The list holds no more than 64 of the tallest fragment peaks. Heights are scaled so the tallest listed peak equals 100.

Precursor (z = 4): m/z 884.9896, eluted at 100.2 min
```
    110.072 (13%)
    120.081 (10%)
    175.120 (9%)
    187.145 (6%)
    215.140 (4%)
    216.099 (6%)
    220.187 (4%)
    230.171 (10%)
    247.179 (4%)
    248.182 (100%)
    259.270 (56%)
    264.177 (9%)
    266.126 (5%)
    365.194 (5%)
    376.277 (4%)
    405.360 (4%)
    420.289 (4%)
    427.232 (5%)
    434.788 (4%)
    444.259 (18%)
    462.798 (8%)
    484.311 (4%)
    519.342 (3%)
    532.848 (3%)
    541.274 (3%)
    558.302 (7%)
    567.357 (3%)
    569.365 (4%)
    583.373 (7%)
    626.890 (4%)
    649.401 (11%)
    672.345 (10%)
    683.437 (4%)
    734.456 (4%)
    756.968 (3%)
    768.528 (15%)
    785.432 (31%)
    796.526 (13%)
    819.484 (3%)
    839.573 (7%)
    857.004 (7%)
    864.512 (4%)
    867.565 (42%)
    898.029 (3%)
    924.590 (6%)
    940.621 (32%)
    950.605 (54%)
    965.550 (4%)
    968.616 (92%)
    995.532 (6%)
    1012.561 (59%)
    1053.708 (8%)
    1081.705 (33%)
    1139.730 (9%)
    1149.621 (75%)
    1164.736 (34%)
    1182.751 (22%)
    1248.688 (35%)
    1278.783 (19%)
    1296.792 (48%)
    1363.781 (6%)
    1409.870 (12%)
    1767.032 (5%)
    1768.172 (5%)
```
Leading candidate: (+229.16)-RVTPLATITNLTSGGFSTEIVHQVLNNPTAR
Confidence: high, 99%
Runners-up: none found
Mods: a TMT 6/10/11-plex tag on the N-terminus | Cleavages seen: 16 of 30 | Taxon: Bacillus subtilis | Measured neutral mass: 3535.929 Da
Identified fragments:
  110.072 imm(H)
  120.081 imm(F)
  175.120 y1
  187.145 TI-CO internal
  215.140 TI internal
  216.099 TN internal
  230.171 whole tag
  266.126 HQ internal
  365.194 VHQ internal
  427.232 y4-NH3
  444.259 y4
  541.274 y5-NH3
  558.302 y5
  569.365 b3-NH3
  672.345 y6
  683.437 b4
  785.432 y7
  796.526 b5
  819.484 b14-NH3^2+
  839.573 a6
  867.565 b6
  940.621 a7
  950.605 b7-H2O
  968.616 b7
  995.532 y9-NH3
  1012.561 y9
  1053.708 a8
  1081.705 b8
  1149.621 y10
  1164.736 b9-H2O
  1182.751 b9
  1248.688 y11
  1278.783 b10-H2O
  1296.792 b10
  1409.870 b11

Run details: The sample was obtained from Bacillus subtilis PY79. Conditions of this sample: strain: PY79; material: mature spores; extract: high pH reversed-phase peptide fraction; fraction: 8. For digestion, trypsin was used. The instrument used was Orbitrap Fusion.